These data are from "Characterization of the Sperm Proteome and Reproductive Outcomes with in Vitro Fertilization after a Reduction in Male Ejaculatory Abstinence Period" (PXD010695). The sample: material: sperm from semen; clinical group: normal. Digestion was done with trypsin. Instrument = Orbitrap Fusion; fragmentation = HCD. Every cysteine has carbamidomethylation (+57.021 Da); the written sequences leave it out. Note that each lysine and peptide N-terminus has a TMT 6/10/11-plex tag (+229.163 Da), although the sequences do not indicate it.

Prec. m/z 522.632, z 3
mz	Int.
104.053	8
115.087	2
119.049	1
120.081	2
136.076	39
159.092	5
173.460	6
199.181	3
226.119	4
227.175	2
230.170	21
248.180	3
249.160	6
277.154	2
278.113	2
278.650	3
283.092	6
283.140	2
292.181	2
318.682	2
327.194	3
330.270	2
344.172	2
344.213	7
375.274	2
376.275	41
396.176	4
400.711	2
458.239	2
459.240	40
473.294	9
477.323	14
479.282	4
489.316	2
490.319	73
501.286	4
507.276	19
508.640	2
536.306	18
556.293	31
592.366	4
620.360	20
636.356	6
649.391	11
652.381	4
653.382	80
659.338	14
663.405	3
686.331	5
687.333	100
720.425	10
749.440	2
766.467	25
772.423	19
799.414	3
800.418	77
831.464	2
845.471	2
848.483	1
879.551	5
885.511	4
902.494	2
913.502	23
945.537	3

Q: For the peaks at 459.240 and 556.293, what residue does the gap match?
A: Gap 97.053: proline (P), residue mass 97.053.

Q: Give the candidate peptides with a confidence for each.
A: NDPMLLYNK
Conf.: secure
Alternative assignments: -

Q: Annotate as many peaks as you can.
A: 104.053 is M immonium, 136.076 is Y immonium, 199.181 is internal-LL-CO, 227.175 is internal-LL, 230.170 is cleaved tag, 249.160 is internal-LY-CO, 277.154 is internal-LY, 278.113 is internal-YN, 318.682 is y3-NH3++, 327.194 is y3++, 344.213 is b1, 376.275 is y1, 459.240 is b2, 473.294 is y2-NH3, 490.319 is y2, 556.293 is b3, 636.356 is y3-NH3, 653.382 is y3, 659.338 is a4, 687.333 is b4, 749.440 is y4-NH3, 766.467 is y4, 772.423 is a5, 800.418 is b5, 879.551 is y5, 885.511 is a6, 913.502 is b6

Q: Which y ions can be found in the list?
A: y1, y2, y3, y4 and y5.

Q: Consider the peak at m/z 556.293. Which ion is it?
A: The signal at m/z 556.293 corresponds to b3, namely the first 3 residues (NDP), charge 1+.

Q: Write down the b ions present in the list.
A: b1, b2, b3, b4, b5 and b6.

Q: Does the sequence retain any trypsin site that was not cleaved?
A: Missed cleavages: none.